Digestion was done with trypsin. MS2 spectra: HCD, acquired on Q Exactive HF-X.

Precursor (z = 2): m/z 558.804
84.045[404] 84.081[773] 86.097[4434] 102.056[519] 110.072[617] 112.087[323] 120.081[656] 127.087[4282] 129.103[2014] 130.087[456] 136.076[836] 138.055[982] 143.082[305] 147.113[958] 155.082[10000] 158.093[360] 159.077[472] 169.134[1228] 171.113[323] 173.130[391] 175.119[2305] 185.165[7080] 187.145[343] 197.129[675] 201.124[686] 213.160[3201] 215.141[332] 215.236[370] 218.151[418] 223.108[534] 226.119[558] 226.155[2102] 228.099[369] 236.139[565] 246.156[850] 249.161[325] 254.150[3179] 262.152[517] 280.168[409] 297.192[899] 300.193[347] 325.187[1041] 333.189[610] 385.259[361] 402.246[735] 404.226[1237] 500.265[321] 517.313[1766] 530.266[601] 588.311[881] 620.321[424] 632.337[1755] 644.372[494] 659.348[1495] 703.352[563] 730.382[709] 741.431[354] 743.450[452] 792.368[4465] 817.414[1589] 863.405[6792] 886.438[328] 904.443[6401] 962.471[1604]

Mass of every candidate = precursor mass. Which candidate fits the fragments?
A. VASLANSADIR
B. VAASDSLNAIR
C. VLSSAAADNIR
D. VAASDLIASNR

Option: C; peptide: VLSSAAADNIR. How many b and y ions match? 2 for A, 2 for B, 9 for C and 2 for D.

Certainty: 0.99
Interpreted peaks: [(86.097, "L/I immonium"), (112.087, "R-NH3 immonium"), (158.093, "y1-NH3"), (175.119, "y1"), (185.165, "a2"), (213.160, "b2"), (300.193, "b3"), (402.246, "y3"), (500.265, "y10-H2O^2"), (588.311, "y5"), (659.348, "y6"), (730.382, "y7"), (817.414, "y8"), (886.438, "y9-H2O"), (904.443, "y9")]
Probably co-isolated: GPVAC[+57.0215]DIAASR (2+, m/z 558.78): b2 155.082, b3 254.150, y2 262.152, b4 325.187, y3 333.189, y4 404.226, y5 517.313, y6 632.337, y7 792.368, y8 863.405, y9 962.471